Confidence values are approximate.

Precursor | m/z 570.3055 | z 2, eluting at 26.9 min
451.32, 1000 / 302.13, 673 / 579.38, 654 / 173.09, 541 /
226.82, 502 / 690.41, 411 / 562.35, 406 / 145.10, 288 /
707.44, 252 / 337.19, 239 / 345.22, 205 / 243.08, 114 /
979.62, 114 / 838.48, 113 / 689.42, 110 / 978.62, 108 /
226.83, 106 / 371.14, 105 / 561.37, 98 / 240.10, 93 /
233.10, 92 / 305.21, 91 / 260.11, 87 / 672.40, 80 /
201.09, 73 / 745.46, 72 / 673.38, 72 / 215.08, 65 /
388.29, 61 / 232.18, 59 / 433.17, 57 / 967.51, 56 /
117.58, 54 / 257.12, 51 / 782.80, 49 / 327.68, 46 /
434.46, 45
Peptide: TAEMQQK(+304.21) (confidence 98%)
Mods: a TMTpro tag on K7
Elemental formula: C41[13C]7H83N11[15N]2O16S
Calculated monoisotopic mass: 1138.5977 Da
Explained intensity: 69%
Observed mass: 1138.596 Da
Order not shown by the fragments: T1-A2
Interpreted peaks:
- a2, 145.10
- b2, 173.09
- internal AE, 201.09
- internal QQ, 257.12
- internal MQ, 260.11
- b3, 302.13
- cleaved tag, 305.21
- b4, 433.17
- y1, 451.32
- y2-H2O, 561.37
- y2-NH3, 562.35
- y2, 579.38
- y3-H2O, 689.42
- y3-NH3, 690.41
- y3, 707.44
- y4, 838.48
- y5, 967.51

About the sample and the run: Protease for the digest: trypsin. The peptides were measured on Orbitrap Fusion Lumos.